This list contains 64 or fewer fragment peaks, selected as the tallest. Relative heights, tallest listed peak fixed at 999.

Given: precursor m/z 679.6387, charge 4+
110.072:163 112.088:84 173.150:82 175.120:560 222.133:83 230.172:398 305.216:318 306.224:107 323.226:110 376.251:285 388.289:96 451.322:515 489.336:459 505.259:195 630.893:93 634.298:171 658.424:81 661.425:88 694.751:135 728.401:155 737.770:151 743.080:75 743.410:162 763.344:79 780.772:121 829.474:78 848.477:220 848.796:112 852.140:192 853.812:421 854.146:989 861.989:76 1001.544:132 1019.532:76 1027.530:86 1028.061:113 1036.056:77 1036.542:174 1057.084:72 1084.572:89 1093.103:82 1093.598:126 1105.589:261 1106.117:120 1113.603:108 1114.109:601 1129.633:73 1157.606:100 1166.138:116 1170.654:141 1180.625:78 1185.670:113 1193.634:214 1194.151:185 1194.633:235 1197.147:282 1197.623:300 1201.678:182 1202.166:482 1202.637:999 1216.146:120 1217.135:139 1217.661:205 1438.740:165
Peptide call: (tmtpro)-ALPQNK(tmtpro)PRPLTQEEMAQR
Probability: 0.90
Formula: C105[13C]14H201N31[15N]4O34S | Calculated monoisotopic mass: 2714.5147 Da | Explained intensity: 33% | Protein match: Elongation factor-like GTPase 1 (Efl1, Q8C0D5)
Marked peaks: 175.120 (y1); 505.259 (y4); 634.298 (y5); 763.344 (y6); 1001.544 (y14++); 1114.109 (y16++); 743.080 (y16+++); 1170.654 (y17++); 780.772 (y17+++); 376.251 (b1); 489.336 (b2); 630.893 (b6++); 694.751 (b13+++); 737.770 (b14+++); 1438.740 (y12-NH3); 1057.084 (y15-NH3++); 1105.589 (y16-NH3++); 112.088 (imm. R-NH3); 305.216 (intact tag); 743.410 (y16+++ isotope)

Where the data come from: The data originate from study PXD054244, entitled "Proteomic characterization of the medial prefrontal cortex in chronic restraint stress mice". The sample originates from Mus musculus. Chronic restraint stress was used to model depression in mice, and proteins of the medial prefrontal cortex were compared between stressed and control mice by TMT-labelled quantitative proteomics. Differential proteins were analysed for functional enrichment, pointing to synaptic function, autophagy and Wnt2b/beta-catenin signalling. Sample details: material: medial prefrontal cortex. Proteolytic enzyme: trypsin. Which instrument? Orbitrap Fusion Lumos.